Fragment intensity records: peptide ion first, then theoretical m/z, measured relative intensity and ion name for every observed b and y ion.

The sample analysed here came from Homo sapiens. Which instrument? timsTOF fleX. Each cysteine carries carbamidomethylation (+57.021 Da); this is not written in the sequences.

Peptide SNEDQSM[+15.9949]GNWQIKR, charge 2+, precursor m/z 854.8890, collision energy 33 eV
MZ 661.242 INT 1.00 "b6"
MZ 808.278 INT 0.69 "b7"
MZ 844.479 INT 0.56 "y6"
MZ 901.500 INT 0.78 "y7"
MZ 979.342 INT 0.78 "b9"
MZ 1048.536 INT 0.64 "y8"

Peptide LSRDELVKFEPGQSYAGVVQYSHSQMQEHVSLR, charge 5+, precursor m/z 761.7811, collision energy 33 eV
MZ 375.235 INT 0.43 "y3"
MZ 474.303 INT 0.32 "y4"
MZ 544.809 INT 0.48 "b9(2+)"
MZ 601.294 INT 0.19 "b5"
MZ 607.801 INT 0.52 "y10(2+)"
MZ 609.330 INT 0.62 "b10(2+)"
MZ 611.362 INT 0.18 "y5"
MZ 657.856 INT 0.62 "b11(2+)"
MZ 676.330 INT 0.66 "y11(2+)"
MZ 714.378 INT 0.32 "b6"
MZ 719.846 INT 0.45 "y12(2+)"
MZ 740.405 INT 0.36 "y6"
MZ 750.396 INT 0.72 "b13(2+)"
MZ 793.912 INT 0.24 "b14(2+)"
MZ 801.378 INT 1.00 "y13(2+)"
MZ 813.446 INT 0.08 "b7"
MZ 865.407 INT 0.13 "y14(2+)"
MZ 875.444 INT 0.37 "b15(2+)"
MZ 914.942 INT 0.62 "y15(2+)"
MZ 939.473 INT 0.25 "b17(2+)"
MZ 964.476 INT 0.09 "y16(2+)"
MZ 989.007 INT 0.43 "b18(2+)"
MZ 992.987 INT 0.47 "y17(2+)"
MZ 999.504 INT 0.29 "y8"
MZ 1028.505 INT 0.38 "y18(2+)"
MZ 1038.542 INT 0.34 "b19(2+)"
MZ 1088.610 INT 0.21 "b9"
MZ 1102.571 INT 0.27 "b20(2+)"
MZ 1110.037 INT 0.47 "y19(2+)"
MZ 1153.553 INT 0.27 "y20(2+)"
MZ 1214.595 INT 0.54 "y10"
MZ 1217.652 INT 0.32 "b10"

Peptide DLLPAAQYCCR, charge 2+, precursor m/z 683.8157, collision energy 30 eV
MZ 229.118 INT 1.00 "b2"
MZ 342.202 INT 0.39 "b3"
MZ 439.255 INT 0.55 "b4"
MZ 581.329 INT 0.43 "b6"
MZ 786.302 INT 0.49 "y5"
MZ 857.339 INT 0.25 "y6"
MZ 928.376 INT 0.46 "y7"
MZ 1025.429 INT 0.47 "y8"

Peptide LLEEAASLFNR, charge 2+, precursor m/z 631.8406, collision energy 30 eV
MZ 356.218 INT 0.18 "b3"
MZ 436.230 INT 0.58 "y3"
MZ 485.261 INT 0.22 "b4"
MZ 549.314 INT 0.78 "y4"
MZ 556.298 INT 0.09 "b5"
MZ 627.335 INT 0.37 "b6"
MZ 636.346 INT 1.00 "y5"
MZ 707.383 INT 0.73 "y6"
MZ 778.421 INT 0.73 "y7"
MZ 907.463 INT 0.47 "y8"
MZ 974.519 INT 0.09 "b9"
MZ 1036.506 INT 0.50 "y9"
MZ 1149.590 INT 0.73 "y10"

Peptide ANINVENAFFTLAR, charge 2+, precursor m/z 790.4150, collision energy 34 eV
MZ 299.171 INT 0.36 "b3"
MZ 359.240 INT 0.51 "y3"
MZ 413.214 INT 0.54 "b4"
MZ 460.288 INT 0.44 "y4"
MZ 512.283 INT 0.76 "b5"
MZ 607.356 INT 0.68 "y5"
MZ 641.325 INT 0.52 "b6"
MZ 754.425 INT 0.52 "y6"
MZ 755.368 INT 0.18 "b7"
MZ 825.462 INT 0.45 "y7"
MZ 826.405 INT 0.29 "b8"
MZ 939.505 INT 0.35 "y8"
MZ 973.474 INT 0.40 "b9"
MZ 1068.547 INT 1.00 "y9"
MZ 1120.542 INT 0.32 "b10"
MZ 1167.616 INT 0.34 "y10"
MZ 1221.590 INT 0.08 "b11"
MZ 1281.659 INT 0.16 "y11"
MZ 1394.743 INT 0.09 "y12"

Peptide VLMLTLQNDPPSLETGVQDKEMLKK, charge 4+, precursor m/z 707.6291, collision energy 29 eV
MZ 776.470 INT 0.22 "y6"
MZ 803.429 INT 0.98 "y14(2+)"
MZ 851.956 INT 0.95 "y15(2+)"
MZ 900.482 INT 0.54 "y16(2+)"
MZ 1015.017 INT 1.00 "y18(2+)"
MZ 1028.544 INT 0.41 "b9"

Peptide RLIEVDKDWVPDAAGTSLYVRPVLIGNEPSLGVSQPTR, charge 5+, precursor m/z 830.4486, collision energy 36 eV
MZ 373.219 INT 0.56 "y3"
MZ 429.246 INT 0.85 "y8(2+)"
MZ 485.272 INT 0.54 "b8(2+)"
MZ 501.278 INT 0.42 "y4"
MZ 521.288 INT 0.28 "y10(2+)"
MZ 585.809 INT 0.79 "y11(2+)"
MZ 588.310 INT 0.38 "y5"
MZ 611.388 INT 0.26 "b5"
MZ 627.846 INT 0.62 "b10(2+)"
MZ 687.378 INT 0.18 "y6"
MZ 726.414 INT 0.32 "b6"
MZ 733.886 INT 0.24 "b12(2+)"
MZ 744.400 INT 1.00 "y7"
MZ 857.484 INT 0.21 "y8"
MZ 927.473 INT 0.10 "b17(2+)"
MZ 944.516 INT 0.34 "y9"
MZ 969.536 INT 0.38 "b8"
MZ 1041.569 INT 0.51 "y10"
MZ 1115.081 INT 0.18 "b20(2+)"
MZ 1155.616 INT 0.30 "b9"
MZ 1193.132 INT 0.43 "b21(2+)"

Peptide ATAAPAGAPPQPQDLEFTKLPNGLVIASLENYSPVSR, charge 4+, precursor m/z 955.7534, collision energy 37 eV
MZ 315.166 INT 0.44 "b4"
MZ 412.219 INT 0.42 "b5"
MZ 458.272 INT 0.80 "y4"
MZ 483.256 INT 0.41 "b6"
MZ 540.278 INT 0.29 "b7"
MZ 545.304 INT 0.72 "y5"
MZ 576.288 INT 0.59 "y10(2+)"
MZ 611.315 INT 0.86 "b8"
MZ 708.367 INT 0.95 "y6"
MZ 717.883 INT 0.89 "y13(2+)"
MZ 822.410 INT 0.96 "y7"
MZ 908.484 INT 0.79 "y17(2+)"
MZ 933.479 INT 0.22 "b11"
MZ 946.481 INT 0.49 "b19(2+)"
MZ 951.453 INT 0.44 "y8"
MZ 1003.023 INT 0.60 "b20(2+)"
MZ 1064.537 INT 0.11 "y9"
MZ 1151.569 INT 0.73 "y10"
MZ 1193.624 INT 0.91 "b24(2+)"
MZ 1222.606 INT 0.11 "y11"
MZ 1243.158 INT 1.00 "b25(2+)"
MZ 1274.194 INT 0.48 "y23(2+)"
MZ 1299.700 INT 0.41 "b26(2+)"
MZ 1335.690 INT 0.35 "y12"
MZ 1378.734 INT 0.11 "b28(2+)"
MZ 1605.346 INT 0.73 "y29(2+)"

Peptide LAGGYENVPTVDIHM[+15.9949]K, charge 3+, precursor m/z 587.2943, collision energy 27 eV
MZ 294.148 INT 0.26 "y2"
MZ 431.207 INT 0.62 "y3"
MZ 478.747 INT 1.00 "y8(2+)"
MZ 528.281 INT 0.60 "y9(2+)"
MZ 544.291 INT 0.55 "y4"
MZ 585.303 INT 0.29 "y10(2+)"
MZ 649.824 INT 0.80 "y11(2+)"
MZ 659.318 INT 0.22 "y5"
MZ 705.320 INT 0.80 "b7"
MZ 731.356 INT 0.56 "y12(2+)"
MZ 758.387 INT 0.29 "y6"
MZ 759.867 INT 0.88 "y13(2+)"
MZ 788.377 INT 0.55 "y14(2+)"
MZ 804.389 INT 0.47 "b8"
MZ 807.385 INT 0.76 "b15(2+)"
MZ 823.896 INT 0.73 "y15(2+)"
MZ 859.434 INT 0.11 "y7"
MZ 956.487 INT 0.79 "y8"
MZ 1002.489 INT 0.55 "b10"
MZ 1055.555 INT 0.20 "y9"
MZ 1169.598 INT 0.21 "y10"